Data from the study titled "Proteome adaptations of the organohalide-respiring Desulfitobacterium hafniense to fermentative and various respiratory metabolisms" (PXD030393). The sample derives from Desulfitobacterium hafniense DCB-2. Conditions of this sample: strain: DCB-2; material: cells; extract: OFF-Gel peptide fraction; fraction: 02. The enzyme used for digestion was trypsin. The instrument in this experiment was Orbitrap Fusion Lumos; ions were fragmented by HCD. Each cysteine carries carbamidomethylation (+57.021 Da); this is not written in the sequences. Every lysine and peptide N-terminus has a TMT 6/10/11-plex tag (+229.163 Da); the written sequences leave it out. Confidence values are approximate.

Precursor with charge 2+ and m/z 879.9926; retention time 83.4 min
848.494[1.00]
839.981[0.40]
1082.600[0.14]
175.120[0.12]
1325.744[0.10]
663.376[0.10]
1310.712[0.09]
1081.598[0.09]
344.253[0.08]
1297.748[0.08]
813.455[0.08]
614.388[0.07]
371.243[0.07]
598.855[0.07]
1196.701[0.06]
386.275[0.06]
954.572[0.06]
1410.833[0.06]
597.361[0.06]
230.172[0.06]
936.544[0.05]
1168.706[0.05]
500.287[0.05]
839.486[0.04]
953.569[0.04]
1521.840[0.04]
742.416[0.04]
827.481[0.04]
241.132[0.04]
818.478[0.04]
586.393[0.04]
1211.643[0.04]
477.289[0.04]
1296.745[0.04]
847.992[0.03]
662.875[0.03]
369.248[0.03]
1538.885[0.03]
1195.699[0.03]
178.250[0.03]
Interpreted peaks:
175.120 → y1
230.172 → whole tag
371.243 → y3-CH4SO
386.275 → b1
477.289 → b6++
500.287 → y4-CH4SO
586.393 → a3
597.361 → b3-NH3
614.388 → b3
662.875 → b9++
742.416 → y6-CH4SO
847.992 → precursor-CH4SO++
936.544 → b6-NH3
953.569 → b6
1081.598 → y9-CH4SO
1195.699 → b8
Candidate sequences:
- RVEPLELEELM(+15.99)R - 90%
Chemical formula: C73[13C]4H132N19[15N]O24S; Monoisotopic mass: 1757.9549 Da; Precursor mass error: +9.0 ppm; Matched intensity: 24%; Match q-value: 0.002; From protein: phosphoribosylaminoimidazolesuccinocarboxamide synthase (Dhaf_0799, B8FWX6); Position in protein: 215-226; Taxon: Desulfitobacterium hafniense; Precursor neutral mass: 1757.971 Da; Residues whose order the peaks leave open: V2-E3, P4-E6, L7-E8, L10-M11